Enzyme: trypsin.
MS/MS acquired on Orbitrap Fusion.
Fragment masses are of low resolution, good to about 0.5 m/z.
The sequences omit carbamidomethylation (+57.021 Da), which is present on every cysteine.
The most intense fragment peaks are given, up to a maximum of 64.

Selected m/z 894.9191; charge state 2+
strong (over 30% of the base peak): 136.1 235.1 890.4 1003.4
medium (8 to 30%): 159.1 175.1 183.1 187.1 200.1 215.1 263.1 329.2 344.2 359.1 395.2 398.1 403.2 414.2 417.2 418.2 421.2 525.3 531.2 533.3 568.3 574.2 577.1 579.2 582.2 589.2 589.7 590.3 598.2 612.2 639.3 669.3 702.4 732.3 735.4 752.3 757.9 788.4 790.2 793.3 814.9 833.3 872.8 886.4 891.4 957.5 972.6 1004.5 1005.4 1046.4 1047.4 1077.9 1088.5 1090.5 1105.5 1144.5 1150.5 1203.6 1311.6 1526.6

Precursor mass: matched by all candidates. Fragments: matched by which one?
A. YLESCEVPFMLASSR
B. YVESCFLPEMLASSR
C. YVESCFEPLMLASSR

YVESCFLPEMLASSR, labeled B.

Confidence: confident
Marked peaks:
- y1, 175.1
- y5, 533.3
- y7, 793.3
- y8, 890.4
- y9, 1003.4
- y10, 1150.5
- y13, 1526.6
- b2, 263.1
- b5, 639.3
- y4-NH3, 403.2
- a2, 235.1
- y8+i, 891.4
- y9+i, 1004.5